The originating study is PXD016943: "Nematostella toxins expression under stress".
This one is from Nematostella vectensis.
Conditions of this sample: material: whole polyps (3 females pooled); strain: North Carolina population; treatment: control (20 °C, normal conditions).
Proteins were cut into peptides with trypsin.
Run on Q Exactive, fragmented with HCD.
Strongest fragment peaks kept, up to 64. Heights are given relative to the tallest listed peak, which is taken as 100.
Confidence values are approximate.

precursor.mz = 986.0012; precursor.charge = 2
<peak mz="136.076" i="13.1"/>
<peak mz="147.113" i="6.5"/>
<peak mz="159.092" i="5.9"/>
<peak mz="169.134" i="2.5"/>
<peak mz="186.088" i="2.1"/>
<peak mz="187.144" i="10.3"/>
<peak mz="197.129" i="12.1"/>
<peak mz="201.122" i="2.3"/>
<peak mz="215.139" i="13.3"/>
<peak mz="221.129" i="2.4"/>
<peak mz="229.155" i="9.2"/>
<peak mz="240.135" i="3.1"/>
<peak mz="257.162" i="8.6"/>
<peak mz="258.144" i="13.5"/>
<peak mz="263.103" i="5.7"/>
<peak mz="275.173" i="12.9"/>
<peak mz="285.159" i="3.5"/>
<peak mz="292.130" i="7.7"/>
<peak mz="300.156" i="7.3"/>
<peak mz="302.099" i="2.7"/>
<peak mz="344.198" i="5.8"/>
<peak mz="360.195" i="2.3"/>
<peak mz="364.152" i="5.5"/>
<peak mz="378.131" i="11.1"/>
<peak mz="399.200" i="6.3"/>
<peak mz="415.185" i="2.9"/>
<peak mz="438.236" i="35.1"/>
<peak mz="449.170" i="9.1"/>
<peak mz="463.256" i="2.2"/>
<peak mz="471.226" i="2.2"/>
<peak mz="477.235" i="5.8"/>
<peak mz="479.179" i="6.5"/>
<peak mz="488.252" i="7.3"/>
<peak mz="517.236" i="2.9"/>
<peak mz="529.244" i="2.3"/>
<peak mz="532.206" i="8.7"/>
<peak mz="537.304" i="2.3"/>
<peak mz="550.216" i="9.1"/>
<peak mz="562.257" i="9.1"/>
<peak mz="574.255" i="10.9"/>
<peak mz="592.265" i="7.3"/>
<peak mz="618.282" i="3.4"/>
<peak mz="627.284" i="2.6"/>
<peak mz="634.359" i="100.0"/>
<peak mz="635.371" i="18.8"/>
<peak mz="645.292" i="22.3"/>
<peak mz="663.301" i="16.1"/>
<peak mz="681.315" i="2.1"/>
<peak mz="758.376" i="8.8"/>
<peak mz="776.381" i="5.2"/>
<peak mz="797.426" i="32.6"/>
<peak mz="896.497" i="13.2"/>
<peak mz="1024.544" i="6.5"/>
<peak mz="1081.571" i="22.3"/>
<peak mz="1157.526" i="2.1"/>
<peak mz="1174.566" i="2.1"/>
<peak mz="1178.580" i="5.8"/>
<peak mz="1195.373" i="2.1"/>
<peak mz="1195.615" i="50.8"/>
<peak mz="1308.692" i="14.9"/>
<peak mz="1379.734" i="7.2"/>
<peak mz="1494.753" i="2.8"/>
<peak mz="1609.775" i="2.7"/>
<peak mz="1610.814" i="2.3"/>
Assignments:
136.076,Y immonium
147.113,y1
186.088,GQ internal
187.144,a2
197.129,b2-H2O
215.139,b2
257.162,y2-H2O
258.144,y2-NH3
263.103,FD internal
275.173,y2
285.159,ING internal
292.130,YQ internal
300.156,DAI internal
302.099,DDA internal
344.198,b3-H2O
360.195,VYP internal
364.152,TFD internal
378.131,FDD internal
399.200,NGQV internal
415.185,DDAI internal
438.236,y3
449.170,FDDA internal
477.235,b4
479.179,TFDD internal
488.252,QVYP internal
537.304,y4
574.255,b5-H2O
592.265,b5
634.359,y5
645.292,b6-H2O
663.301,b6
758.376,b7-H2O
776.381,b7
797.426,y6
896.497,y7
1024.544,y8
1081.571,y9
1157.526,b11-NH3
1174.566,b11
1178.580,y10-NH3
1195.615,y10
1308.692,y11
1379.734,y12
1494.753,y13
1609.775,y14
Top hit: LTFDDAINGQVYPVYQK 99%
Modified residues: none; Calculated mass: 1969.9785 Da; Explained intensity: 86%; From protein: NodB homology domain-containing protein (NEMVEDRAFT_v1g140878, A7T0W4); Location: 36-52; Organism: Nematostella vectensis; Measured neutral mass: 1969.988 Da; Specificity: one end was not made by the enzyme; Order taken from the database: L1-T2